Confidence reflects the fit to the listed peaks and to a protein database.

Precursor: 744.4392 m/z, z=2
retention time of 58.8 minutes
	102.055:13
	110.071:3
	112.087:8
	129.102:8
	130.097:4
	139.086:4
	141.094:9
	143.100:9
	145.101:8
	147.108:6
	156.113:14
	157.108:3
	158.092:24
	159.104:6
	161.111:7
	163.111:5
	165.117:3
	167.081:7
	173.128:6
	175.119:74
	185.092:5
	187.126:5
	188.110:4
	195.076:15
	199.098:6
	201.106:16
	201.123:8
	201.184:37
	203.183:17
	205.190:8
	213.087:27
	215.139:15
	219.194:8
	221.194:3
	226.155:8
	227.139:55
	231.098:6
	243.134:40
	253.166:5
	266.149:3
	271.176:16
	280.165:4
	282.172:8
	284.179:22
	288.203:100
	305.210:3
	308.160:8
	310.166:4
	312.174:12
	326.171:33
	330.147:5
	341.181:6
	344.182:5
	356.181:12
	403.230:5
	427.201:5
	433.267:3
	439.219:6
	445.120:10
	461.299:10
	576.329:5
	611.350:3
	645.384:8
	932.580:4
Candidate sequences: {"[+42.0106]-ALETVPK[+304.2054]DLR": "50%", "[+304.2054]-QK[+304.2054]GYDLR": "45%"}
Measured neutral mass: 1486.864 Da
Peak identities, assuming the first: 102.055 imm E | 112.087 imm R-NH3 | 157.108 y1-H2O+ | 158.092 y1-NH3+ | 175.119 y1+ | 227.139 b2+ | 271.176 y2-NH3+ | 288.203 y2+ | 305.210 intact tag | 326.171 internal-LET-H2O | 344.182 internal-LET | 356.181 b3+ | 403.230 y3+ | 439.219 b4-H2O+ | 645.384 internal-PK[+304.2054]D | 932.580 y5+

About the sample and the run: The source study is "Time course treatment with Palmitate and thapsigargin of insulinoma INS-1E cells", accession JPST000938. The sample was sourced from Rattus rattus. The sample: material: INS-1E insulinoma cells; strain: INS-1E. Digestion: trypsin. Acquired on LTQ Orbitrap Velos with HCD.